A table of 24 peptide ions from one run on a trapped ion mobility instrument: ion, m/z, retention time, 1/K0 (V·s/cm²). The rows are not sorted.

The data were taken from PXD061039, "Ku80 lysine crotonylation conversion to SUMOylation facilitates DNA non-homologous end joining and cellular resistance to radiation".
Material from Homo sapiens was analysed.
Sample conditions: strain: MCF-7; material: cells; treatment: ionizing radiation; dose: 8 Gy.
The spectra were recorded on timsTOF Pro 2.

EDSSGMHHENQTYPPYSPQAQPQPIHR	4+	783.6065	16.1	1.002
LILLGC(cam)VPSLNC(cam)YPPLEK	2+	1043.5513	77.1	1.217
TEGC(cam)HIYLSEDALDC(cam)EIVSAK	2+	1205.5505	49.0	1.280
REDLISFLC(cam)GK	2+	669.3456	51.0	0.966
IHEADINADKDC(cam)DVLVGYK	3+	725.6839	26.9	0.895
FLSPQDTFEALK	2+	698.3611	56.1	1.026
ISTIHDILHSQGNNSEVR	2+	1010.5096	23.0	1.176
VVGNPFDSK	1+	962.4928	18.1	1.108
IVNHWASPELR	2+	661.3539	20.2	0.982
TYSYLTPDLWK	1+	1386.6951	56.4	0.822
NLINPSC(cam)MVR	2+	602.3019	32.3	0.896
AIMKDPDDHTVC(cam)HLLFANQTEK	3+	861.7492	35.3	0.997
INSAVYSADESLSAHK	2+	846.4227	18.0	1.114
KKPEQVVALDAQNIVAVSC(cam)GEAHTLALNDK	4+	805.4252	53.7	1.033
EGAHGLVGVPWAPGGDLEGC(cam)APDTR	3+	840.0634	53.2	0.948
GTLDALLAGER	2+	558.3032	44.3	0.901
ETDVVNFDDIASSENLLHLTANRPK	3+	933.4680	64.7	1.133
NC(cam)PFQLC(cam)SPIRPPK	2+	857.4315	37.9	1.089
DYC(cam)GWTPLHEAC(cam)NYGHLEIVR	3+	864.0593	52.8	1.053
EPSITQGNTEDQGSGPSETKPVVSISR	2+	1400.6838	26.4	1.313
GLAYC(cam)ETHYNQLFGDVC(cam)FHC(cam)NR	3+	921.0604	46.9	1.051
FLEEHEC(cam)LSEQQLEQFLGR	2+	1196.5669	62.2	1.281
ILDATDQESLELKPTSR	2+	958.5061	31.2	1.193
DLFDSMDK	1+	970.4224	35.9	1.208